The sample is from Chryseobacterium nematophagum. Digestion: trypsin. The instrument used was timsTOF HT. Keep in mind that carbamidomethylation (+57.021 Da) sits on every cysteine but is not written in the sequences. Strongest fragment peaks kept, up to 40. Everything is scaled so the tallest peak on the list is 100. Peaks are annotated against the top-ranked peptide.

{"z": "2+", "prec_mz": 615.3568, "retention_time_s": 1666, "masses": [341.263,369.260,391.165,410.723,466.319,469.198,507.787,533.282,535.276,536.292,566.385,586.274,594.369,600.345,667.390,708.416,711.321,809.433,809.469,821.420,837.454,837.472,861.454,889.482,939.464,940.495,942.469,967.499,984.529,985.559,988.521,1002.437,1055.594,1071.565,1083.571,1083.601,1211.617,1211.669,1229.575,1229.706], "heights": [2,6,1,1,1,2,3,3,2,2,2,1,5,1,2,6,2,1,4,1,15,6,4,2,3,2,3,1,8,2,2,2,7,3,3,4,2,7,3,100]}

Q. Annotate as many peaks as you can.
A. 861.45: y7 | 369.26: b3 | 466.32: b4 | 594.37: b5 | 708.42: b6 | 837.45: b7 | 984.53: b8 | 1083.60: b9 | 1055.59: y9-H2O | 410.72: b7-NH3²⁺ | 967.50: b8-NH3 | 341.26: a3 | 809.47: a7 | 1229.71: p | 391.17: int. NEF

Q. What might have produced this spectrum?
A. RVLPQNEFVK, 0.99

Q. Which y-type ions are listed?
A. y7.